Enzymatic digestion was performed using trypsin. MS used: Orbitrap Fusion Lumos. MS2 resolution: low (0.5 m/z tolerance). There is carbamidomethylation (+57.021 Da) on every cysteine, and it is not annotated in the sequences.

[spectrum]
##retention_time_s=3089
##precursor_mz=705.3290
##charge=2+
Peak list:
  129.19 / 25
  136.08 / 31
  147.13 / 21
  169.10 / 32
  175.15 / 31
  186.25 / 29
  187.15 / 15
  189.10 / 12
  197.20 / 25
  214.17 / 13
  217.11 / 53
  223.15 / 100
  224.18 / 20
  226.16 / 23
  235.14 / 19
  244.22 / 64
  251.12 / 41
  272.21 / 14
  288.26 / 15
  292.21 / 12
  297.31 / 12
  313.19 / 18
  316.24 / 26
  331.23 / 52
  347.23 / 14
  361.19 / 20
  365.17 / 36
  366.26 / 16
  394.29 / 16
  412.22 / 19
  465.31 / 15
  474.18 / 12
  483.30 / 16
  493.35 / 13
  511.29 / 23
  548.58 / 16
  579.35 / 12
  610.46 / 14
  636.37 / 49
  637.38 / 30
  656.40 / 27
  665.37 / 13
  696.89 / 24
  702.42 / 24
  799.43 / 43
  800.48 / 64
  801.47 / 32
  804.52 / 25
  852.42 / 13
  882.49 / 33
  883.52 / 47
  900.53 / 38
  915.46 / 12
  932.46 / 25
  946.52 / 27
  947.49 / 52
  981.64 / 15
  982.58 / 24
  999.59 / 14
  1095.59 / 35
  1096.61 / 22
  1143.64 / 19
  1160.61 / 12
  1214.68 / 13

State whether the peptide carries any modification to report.
Yes. Reportable: oxidation on M5.

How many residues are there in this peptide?
11 residues long.

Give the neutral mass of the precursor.
It comes to 1408.643 Da, via (m/z − 1.00728) × 2.

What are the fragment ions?
136.08 -> imm. Y | 175.15 -> y1 | 223.15 -> a2 | 251.12 -> b2 | 288.26 -> y2 | 347.23 -> b3-H2O | 365.17 -> b3 | 579.35 -> y4 | 636.37 -> y5 | 799.43 -> y6 | 946.52 -> y7

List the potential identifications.
SYNVM[+15.9949]YGYQLR
Reliability: high

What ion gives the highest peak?
m/z 223.15: a2, the first 2 residues (SY), charge 1+, minus CO.

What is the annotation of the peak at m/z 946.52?
The identity of the m/z 946.52 peak is y7: the last 7 residues (MYGYQLR), charge 1+.

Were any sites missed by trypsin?
There are none.